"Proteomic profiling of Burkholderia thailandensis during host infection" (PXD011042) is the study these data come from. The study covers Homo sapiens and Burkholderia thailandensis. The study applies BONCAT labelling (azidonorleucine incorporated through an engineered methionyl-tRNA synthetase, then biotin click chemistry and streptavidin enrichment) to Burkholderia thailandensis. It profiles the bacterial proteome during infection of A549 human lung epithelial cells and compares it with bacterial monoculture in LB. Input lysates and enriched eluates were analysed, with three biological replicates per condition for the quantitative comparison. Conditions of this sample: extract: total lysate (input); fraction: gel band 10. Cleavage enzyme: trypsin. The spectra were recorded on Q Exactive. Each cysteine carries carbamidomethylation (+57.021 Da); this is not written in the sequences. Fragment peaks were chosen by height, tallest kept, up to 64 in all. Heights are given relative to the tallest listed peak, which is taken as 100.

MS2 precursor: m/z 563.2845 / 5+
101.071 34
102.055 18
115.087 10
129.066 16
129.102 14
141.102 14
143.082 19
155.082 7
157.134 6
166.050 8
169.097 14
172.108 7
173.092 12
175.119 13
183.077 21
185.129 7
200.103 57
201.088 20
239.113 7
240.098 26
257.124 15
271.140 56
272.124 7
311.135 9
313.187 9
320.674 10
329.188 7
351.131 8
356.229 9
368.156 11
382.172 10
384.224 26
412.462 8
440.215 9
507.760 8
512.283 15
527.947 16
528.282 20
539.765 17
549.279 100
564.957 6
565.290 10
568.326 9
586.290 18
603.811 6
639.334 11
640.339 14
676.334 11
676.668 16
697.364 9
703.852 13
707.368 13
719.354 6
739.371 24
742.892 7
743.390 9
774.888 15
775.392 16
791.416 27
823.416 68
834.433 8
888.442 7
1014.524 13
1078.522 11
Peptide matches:
* AQALQQQQAAEPAAEAKPM(ox)HEQHKR (confidence 99%)
Mods: oxidation on M19; Molecular formula: C117H190N40O39S; Precursor mass error: +0.9 ppm; Bonds covered: 15 of 24; From protein: Uncharacterized protein (C7S16_0406, A0AAW9CYI0); Protein's organism: Burkholderia thailandensis; Precursor neutral mass: 2811.386 Da
Annotation: 101.071 (imm Q) | 102.055 (imm E) | 115.087 (AA-CO internal) | 141.102 (PA-CO internal) | 143.082 (AA internal) | 157.134 (AL-CO internal) | 169.097 (PA internal) | 172.108 (a2) | 173.092 (AE-CO internal) | 175.119 (y1) | 183.077 (b2-NH3) | 185.129 (AL internal) | 200.103 (b2) | 201.088 (AE internal) | 257.124 (QQ internal) | 271.140 (b3) | 272.124 (AAE internal) | 313.187 (QAL internal) | 356.229 (a4) | 384.224 (b4) | 440.215 (PAAEA internal) | 512.283 (b5) | 539.765 (y8(2+)) | 549.279 (y14(3+)) | 568.326 (y4) | 603.811 (y9(2+)) | 639.334 (y10(2+)) | 640.339 (b6) | 703.852 (y11(2+)) | 707.368 (y12-CH4SO(2+)) | 739.371 (y12(2+)) | 742.892 (y13-CH4SO(2+)) | 743.390 (y13-CH4SO(2+) iso1) | 774.888 (y13(2+)) | 775.392 (y13(2+) iso1) | 791.416 (y14-CH4SO(2+)) | 823.416 (y14(2+)) | 834.433 (y6) | 1014.524 (y8-CH4SO) | 1078.522 (y8)